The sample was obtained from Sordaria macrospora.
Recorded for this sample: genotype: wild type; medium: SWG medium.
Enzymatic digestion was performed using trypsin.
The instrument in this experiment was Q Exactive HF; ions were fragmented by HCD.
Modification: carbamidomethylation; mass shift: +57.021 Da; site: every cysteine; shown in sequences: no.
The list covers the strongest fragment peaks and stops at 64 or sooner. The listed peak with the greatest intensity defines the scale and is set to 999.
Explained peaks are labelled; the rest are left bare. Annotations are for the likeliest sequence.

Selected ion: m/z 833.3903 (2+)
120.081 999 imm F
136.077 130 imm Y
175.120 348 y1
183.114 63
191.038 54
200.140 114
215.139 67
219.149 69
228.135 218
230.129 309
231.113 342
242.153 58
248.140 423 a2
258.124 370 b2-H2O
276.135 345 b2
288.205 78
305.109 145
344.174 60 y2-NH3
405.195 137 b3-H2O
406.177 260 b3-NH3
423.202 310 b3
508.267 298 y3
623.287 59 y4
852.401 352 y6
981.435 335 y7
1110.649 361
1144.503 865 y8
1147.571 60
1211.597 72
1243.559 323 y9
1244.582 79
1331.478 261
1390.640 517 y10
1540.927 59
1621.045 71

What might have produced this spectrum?
QFFVYETQDFWR (secure)

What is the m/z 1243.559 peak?
For m/z 1243.559, the assignment is y9: the last 9 residues (VYETQDFWR), charge 1+.

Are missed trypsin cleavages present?
No site was missed.